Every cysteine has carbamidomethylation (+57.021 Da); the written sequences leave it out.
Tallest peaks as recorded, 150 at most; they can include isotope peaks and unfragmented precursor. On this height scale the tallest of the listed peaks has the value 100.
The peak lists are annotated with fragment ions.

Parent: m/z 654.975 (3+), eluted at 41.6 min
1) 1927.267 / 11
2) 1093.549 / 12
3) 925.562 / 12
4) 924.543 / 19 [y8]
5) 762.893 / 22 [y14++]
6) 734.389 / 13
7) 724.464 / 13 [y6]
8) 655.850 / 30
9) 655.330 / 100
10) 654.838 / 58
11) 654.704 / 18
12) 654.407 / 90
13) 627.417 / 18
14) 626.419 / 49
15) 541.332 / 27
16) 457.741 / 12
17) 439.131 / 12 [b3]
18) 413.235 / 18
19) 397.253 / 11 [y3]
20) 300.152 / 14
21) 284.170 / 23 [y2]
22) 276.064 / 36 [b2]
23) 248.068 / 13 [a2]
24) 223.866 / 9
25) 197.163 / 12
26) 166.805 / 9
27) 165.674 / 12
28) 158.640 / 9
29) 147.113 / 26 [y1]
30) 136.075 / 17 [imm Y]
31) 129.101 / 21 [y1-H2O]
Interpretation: CDYPSACNAAETILIHK, highly likely
Modifications: only the fixed ones
Calculated mass: 1961.8975 Da
Explained intensity: 29%
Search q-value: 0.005
Taxon: Caenorhabditis elegans
Measured neutral mass: 1961.903 Da
Order not fixed by the main ion series: C1-D2, P4-A9, A10-E11, T12-L14

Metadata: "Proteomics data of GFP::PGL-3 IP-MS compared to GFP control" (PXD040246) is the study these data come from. The sample is from Caenorhabditis elegans. Recorded for this sample: material: embryos; treatment: heat stress (26 °C); extract: GFP-Trap immunoprecipitation. The proteins underwent trypsin digestion. These are HCD spectra acquired on Orbitrap Exploris 480.